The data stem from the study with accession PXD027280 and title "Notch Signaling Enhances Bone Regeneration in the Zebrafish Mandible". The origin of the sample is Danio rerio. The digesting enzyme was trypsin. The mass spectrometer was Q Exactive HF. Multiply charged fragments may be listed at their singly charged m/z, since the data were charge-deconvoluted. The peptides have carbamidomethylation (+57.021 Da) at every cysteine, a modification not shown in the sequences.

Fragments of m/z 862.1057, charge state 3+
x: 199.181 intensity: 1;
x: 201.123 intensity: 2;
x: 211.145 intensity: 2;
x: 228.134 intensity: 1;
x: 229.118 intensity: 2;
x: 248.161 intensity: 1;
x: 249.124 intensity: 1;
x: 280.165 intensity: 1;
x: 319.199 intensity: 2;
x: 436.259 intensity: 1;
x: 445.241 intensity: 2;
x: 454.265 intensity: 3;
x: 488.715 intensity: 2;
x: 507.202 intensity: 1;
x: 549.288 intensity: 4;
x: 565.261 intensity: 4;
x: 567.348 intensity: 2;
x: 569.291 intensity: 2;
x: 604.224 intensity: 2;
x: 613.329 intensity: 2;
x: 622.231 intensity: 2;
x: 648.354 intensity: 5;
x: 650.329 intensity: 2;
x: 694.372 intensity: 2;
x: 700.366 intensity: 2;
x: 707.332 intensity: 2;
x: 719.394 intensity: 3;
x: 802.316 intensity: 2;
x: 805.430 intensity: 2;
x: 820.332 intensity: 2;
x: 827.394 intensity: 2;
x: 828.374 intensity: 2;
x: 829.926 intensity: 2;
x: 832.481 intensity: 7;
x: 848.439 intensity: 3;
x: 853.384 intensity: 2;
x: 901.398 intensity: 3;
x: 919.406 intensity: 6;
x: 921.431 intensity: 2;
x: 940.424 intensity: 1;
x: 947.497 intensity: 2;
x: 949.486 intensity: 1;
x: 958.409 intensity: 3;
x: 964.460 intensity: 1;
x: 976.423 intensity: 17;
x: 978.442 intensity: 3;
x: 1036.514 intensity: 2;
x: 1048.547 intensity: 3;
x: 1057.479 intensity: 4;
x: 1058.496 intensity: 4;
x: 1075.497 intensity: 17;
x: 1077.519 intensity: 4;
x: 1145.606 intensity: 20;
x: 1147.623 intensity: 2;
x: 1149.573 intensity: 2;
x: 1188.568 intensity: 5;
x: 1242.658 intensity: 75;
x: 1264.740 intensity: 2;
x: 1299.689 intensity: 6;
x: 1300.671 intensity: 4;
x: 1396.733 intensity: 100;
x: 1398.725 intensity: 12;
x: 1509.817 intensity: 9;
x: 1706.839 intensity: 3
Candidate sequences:
* FTEEDPTVGVIPGPPTDLAVTEATK, 0.99
Elemental formula: C115H182N26O41
Calculated mass: 2583.2956 Da
Precursor mass error: -0.1 ppm
Cleavages seen: 19 of 24
From protein: Myomesin 1A (skelemin) (myom1a, A0A8M1NUG4)
Protein's organism: Danio rerio
Neutral mass: 2583.295 Da
Order not fixed by the main ion series: F1-T2, P6-T7, T21-E22, T24-K25
Fragment matches:
x: 199.181 intensity: 1 annotation: n/a;
x: 201.123 intensity: 2 annotation: int TV;
x: 211.145 intensity: 2 annotation: int IP;
x: 228.134 intensity: 1 annotation: n/a;
x: 229.118 intensity: 2 annotation: int DL;
x: 248.161 intensity: 1 annotation: y2;
x: 249.124 intensity: 1 annotation: b2;
x: 280.165 intensity: 1 annotation: n/a;
x: 319.199 intensity: 2 annotation: y3;
x: 436.259 intensity: 1 annotation: n/a;
x: 445.241 intensity: 2 annotation: n/a;
x: 454.265 intensity: 3 annotation: int PTVGV;
x: 488.715 intensity: 2 annotation: n/a;
x: 507.202 intensity: 1 annotation: b4;
x: 549.288 intensity: 4 annotation: y5;
x: 565.261 intensity: 4 annotation: int PGPPTD;
x: 567.348 intensity: 2 annotation: int PTVGVI;
x: 569.291 intensity: 2 annotation: n/a;
x: 604.224 intensity: 2 annotation: b5-H2O;
x: 613.329 intensity: 2 annotation: y12-NH3^2;
x: 622.231 intensity: 2 annotation: b5;
x: 648.354 intensity: 5 annotation: y6;
x: 650.329 intensity: 2 annotation: n/a;
x: 694.372 intensity: 2 annotation: n/a;
x: 700.366 intensity: 2 annotation: n/a;
x: 707.332 intensity: 2 annotation: n/a;
x: 719.394 intensity: 3 annotation: y7;
x: 802.316 intensity: 2 annotation: b7-H2O;
x: 805.430 intensity: 2 annotation: n/a;
x: 820.332 intensity: 2 annotation: b7;
x: 827.394 intensity: 2 annotation: n/a;
x: 828.374 intensity: 2 annotation: n/a;
x: 829.926 intensity: 2 annotation: n/a;
x: 832.481 intensity: 7 annotation: y8;
x: 848.439 intensity: 3 annotation: n/a;
x: 853.384 intensity: 2 annotation: n/a;
x: 901.398 intensity: 3 annotation: b8-H2O;
x: 919.406 intensity: 6 annotation: b8;
x: 921.431 intensity: 2 annotation: n/a;
x: 940.424 intensity: 1 annotation: n/a;
x: 947.497 intensity: 2 annotation: y9;
x: 949.486 intensity: 1 annotation: n/a;
x: 958.409 intensity: 3 annotation: b9-H2O;
x: 964.460 intensity: 1 annotation: n/a;
x: 976.423 intensity: 17 annotation: b9;
x: 978.442 intensity: 3 annotation: n/a;
x: 1036.514 intensity: 2 annotation: n/a;
x: 1048.547 intensity: 3 annotation: y10;
x: 1057.479 intensity: 4 annotation: b10-H2O;
x: 1058.496 intensity: 4 annotation: n/a;
x: 1075.497 intensity: 17 annotation: b10;
x: 1077.519 intensity: 4 annotation: n/a;
x: 1145.606 intensity: 20 annotation: y11;
x: 1147.623 intensity: 2 annotation: n/a;
x: 1149.573 intensity: 2 annotation: n/a;
x: 1188.568 intensity: 5 annotation: b11;
x: 1242.658 intensity: 75 annotation: y12;
x: 1264.740 intensity: 2 annotation: n/a;
x: 1299.689 intensity: 6 annotation: y13;
x: 1300.671 intensity: 4 annotation: n/a;
x: 1396.733 intensity: 100 annotation: y14;
x: 1398.725 intensity: 12 annotation: n/a;
x: 1509.817 intensity: 9 annotation: y15;
x: 1706.839 intensity: 3 annotation: n/a